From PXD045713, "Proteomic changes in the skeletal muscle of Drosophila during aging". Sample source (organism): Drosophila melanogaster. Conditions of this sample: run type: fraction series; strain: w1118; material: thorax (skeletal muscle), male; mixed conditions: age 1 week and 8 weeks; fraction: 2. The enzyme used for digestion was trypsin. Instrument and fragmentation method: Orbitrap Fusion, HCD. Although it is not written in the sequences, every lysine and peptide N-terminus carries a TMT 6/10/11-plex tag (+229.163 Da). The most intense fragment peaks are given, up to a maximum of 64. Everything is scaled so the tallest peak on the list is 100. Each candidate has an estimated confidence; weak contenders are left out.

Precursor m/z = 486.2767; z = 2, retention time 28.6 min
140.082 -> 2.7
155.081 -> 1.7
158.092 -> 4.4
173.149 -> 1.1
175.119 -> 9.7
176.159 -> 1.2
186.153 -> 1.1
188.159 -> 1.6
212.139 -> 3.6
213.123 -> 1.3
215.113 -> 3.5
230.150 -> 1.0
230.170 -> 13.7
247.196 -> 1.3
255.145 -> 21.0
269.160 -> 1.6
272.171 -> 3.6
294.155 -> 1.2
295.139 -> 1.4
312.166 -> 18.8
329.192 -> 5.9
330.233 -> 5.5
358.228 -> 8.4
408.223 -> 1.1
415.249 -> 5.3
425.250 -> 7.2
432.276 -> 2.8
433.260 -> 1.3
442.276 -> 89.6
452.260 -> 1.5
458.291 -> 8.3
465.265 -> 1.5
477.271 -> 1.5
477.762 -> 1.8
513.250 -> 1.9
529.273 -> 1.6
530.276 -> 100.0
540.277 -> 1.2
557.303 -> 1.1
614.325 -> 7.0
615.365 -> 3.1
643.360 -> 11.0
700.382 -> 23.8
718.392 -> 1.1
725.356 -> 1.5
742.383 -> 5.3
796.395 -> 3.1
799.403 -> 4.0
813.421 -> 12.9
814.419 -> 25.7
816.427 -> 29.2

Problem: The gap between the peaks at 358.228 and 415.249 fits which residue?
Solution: The match is glycine (G): gap 57.021, residue mass 57.021.

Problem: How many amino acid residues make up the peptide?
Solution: 7 residues in total.

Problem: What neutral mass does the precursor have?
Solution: Using (m/z − 1.00728) × 2, the mass is 970.539 Da.

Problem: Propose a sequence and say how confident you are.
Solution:
- QGDIGPR (very high)

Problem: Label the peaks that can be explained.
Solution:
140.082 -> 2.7 [?]
155.081 -> 1.7 [internal-GP]
158.092 -> 4.4 [y1-NH3]
173.149 -> 1.1 [?]
175.119 -> 9.7 [y1]
176.159 -> 1.2 [?]
186.153 -> 1.1 [?]
188.159 -> 1.6 [?]
212.139 -> 3.6 [?]
213.123 -> 1.3 [?]
215.113 -> 3.5 [?]
230.150 -> 1.0 [?]
230.170 -> 13.7 [whole tag]
247.196 -> 1.3 [?]
255.145 -> 21.0 [y2-NH3]
269.160 -> 1.6 [?]
272.171 -> 3.6 [y2]
294.155 -> 1.2 [?]
295.139 -> 1.4 [?]
312.166 -> 18.8 [y3-NH3]
329.192 -> 5.9 [y3]
330.233 -> 5.5 [a1]
358.228 -> 8.4 [b1]
408.223 -> 1.1 [?]
415.249 -> 5.3 [b2]
425.250 -> 7.2 [y4-NH3]
432.276 -> 2.8 [?]
433.260 -> 1.3 [?]
442.276 -> 89.6 [y4]
452.260 -> 1.5 [?]
458.291 -> 8.3 [?]
465.265 -> 1.5 [?]
477.271 -> 1.5 [p-H2O++]
477.762 -> 1.8 [p-NH3++]
513.250 -> 1.9 [b3-NH3]
529.273 -> 1.6 [?]
530.276 -> 100.0 [b3]
540.277 -> 1.2 [y5-NH3]
557.303 -> 1.1 [y5]
614.325 -> 7.0 [y6]
615.365 -> 3.1 [a4]
643.360 -> 11.0 [b4]
700.382 -> 23.8 [b5]
718.392 -> 1.1 [?]
725.356 -> 1.5 [?]
742.383 -> 5.3 [?]
796.395 -> 3.1 [?]
799.403 -> 4.0 [?]
813.421 -> 12.9 [?]
814.419 -> 25.7 [?]
816.427 -> 29.2 [?]

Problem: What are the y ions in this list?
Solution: y1, y2, y3, y4, y5 and y6.